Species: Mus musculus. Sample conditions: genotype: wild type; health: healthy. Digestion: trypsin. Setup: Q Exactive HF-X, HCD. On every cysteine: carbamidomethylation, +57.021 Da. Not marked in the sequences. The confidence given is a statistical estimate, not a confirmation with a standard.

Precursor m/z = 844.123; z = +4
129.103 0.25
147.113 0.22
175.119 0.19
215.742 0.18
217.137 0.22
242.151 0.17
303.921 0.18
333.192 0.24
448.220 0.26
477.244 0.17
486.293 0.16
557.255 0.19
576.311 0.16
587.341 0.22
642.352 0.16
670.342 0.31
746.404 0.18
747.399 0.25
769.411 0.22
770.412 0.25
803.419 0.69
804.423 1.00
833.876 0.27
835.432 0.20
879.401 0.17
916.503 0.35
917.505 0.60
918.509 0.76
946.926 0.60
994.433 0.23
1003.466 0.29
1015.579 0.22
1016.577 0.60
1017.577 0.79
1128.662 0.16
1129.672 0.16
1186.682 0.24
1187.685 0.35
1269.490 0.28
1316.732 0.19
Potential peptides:
* MKSEPDKADPFSFEGPEIVDCDGCTIDWK (90%)
Modifications: only the fixed ones | Elemental formula: C146H217N35O51S3 | Calculated monoisotopic mass: 3372.4625 Da | Protein's organism: Mus musculus | Precursor neutral mass: 3372.463 Da | Order taken from the database: M1-G15, P16-E17, D20-C21, G23-I26
Fragment annotation: {"946.93": "b17^2", "1003.47": "b18^2", "1269.49": "y10", "833.88": "b15^2", "448.22": "y3", "129.10": "y1-H2O", "333.19": "y2", "994.43": "y8", "147.11": "y1", "879.40": "y7"}